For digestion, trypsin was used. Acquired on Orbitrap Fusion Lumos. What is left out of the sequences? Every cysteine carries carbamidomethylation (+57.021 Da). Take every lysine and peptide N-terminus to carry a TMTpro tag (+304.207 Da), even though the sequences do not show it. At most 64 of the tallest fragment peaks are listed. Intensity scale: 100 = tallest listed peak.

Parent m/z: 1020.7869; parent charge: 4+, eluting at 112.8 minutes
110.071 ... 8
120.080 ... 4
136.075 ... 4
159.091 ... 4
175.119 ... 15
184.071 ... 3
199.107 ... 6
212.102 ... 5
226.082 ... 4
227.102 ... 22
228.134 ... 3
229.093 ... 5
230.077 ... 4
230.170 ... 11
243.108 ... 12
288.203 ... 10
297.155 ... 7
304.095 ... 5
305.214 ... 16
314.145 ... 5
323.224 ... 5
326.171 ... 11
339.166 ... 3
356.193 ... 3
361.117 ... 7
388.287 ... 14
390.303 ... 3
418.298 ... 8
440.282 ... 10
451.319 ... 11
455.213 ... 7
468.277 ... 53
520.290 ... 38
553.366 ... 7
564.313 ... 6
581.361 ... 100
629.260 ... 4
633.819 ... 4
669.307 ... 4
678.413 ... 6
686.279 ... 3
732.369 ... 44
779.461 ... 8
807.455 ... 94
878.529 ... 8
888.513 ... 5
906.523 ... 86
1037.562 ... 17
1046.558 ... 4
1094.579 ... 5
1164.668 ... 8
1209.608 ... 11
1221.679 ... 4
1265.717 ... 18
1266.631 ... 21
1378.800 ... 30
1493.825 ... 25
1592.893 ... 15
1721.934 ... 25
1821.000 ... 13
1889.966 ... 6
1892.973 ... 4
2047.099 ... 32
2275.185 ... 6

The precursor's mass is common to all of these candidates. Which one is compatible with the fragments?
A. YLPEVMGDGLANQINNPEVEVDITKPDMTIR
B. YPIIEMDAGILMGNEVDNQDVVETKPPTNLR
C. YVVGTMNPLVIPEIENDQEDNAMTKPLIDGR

YLPEVMGDGLANQINNPEVEVDITKPDMTIR (A). Matching the b and y ions to the spectrum gives 22 for A, 5 for B and 2 for C.

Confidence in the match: secure, 99%
Labelled peaks: immonium Y at 136.075; y1 at 175.119; int(PE-CO) at 199.107; int(NP) at 212.102; int(PE) at 227.102; int(IN) at 228.134; int(NN) at 229.093; int(GDG) at 230.077; int(NQ) at 243.108; y2 at 288.203; int(MGD) at 304.095; cleaved tag at 305.214; int(ANQ) at 314.145; int(PEV) at 326.171; int(NQI) at 356.193; int(MGDG) at 361.117; a1 at 440.282; int(PEVE) at 455.213; b1 at 468.277; y4 at 520.290; a2 at 553.366; b2 at 581.361; int(PEVMGD) at 629.260; int(PEVEVD) at 669.307; b3 at 678.413; y6 at 732.369; a4 at 779.461; b4 at 807.455; a5 at 878.529; b5-H2O at 888.513; b5 at 906.523; b6 at 1037.562; b7 at 1094.579; y7 at 1164.668; b8 at 1209.608; y8 at 1265.717; b9 at 1266.631; y9 at 1378.800; y10 at 1493.825; y11 at 1592.893; y12 at 1721.934; y13 at 1821.000; y15 at 2047.099; y17 at 2275.185